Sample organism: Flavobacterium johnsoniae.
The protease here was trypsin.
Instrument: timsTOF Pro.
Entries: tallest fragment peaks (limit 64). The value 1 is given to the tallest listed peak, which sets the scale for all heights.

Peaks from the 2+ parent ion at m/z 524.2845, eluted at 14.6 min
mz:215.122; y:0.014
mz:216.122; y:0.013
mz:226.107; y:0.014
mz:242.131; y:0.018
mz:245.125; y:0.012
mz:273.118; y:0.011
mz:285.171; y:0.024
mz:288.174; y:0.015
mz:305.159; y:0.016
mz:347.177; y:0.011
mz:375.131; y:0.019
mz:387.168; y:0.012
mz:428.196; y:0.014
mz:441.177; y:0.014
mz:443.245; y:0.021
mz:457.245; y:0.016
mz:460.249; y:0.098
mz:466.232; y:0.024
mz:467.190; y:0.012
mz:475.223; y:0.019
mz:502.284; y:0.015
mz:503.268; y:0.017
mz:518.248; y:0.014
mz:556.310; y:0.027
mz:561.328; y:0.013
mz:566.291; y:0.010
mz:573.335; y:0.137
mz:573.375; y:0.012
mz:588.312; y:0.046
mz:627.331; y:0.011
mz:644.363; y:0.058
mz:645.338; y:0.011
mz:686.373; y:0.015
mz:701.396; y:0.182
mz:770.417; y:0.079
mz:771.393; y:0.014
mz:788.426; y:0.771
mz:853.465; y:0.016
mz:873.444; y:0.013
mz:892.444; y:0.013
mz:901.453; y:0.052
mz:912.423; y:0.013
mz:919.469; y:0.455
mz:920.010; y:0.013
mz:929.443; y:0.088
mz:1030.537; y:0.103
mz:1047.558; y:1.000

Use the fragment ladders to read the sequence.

The precursor appears at m/z 524.2845 with charge 2+; its neutral mass is 1046.554 Da.

y-ion ladder, read starting at the C-terminus, from H2O plus a proton (19.018):
y(n) 460.249: +441.231 = an open gap
y(n) 573.335: +113.086 = L/I
y(n) 644.363: +71.028 = A
y(n) 701.396: +57.033 = G
y(n) 788.426: +87.030 = S
y(n) 919.469: +131.043 = M
Final y -> MH+: 128.09 = K

b series | from N-terminus | start H+ (1.007):
b(n) 347.177: +346.170 = an open gap
b(n) 588.312: +241.135 = a gap that may be L/I + Q (this step gives no order)
b(n) 645.338: +57.026 = G
b(n) 873.444: +228.106 = a gap that may be D + L/I, or E + V, or M + P (this step gives no order)
The whole peptide (MH+ - H2O) lies 156.11 above the last b ion, matching R

Reading, N- to C-terminus: KMSGALG[gap 228.106]R (unresolved stretches are given as masses). I and L are not distinguished.

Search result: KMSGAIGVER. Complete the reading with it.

228.106 = VE (calculated 228.111)
Whole peptide: calculated 1046.554 Da, measured 1046.554.

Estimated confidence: 99%
Marked peaks: parent+ 1047.558, y8+ 788.426, y9+ 919.469, y7+ 701.396, y5+ 573.335, y4+ 460.249, y8-H2O+ 770.417, y6+ 644.363, y9-H2O+ 901.453, b6+ 588.312, y5-NH3+ 556.310, b2-H2O+ 242.131, y8-NH3+ 771.393, b9+ 873.444, b4-NH3+ 387.168, b7+ 645.338, b3+ 347.177, b7-H2O+ 627.331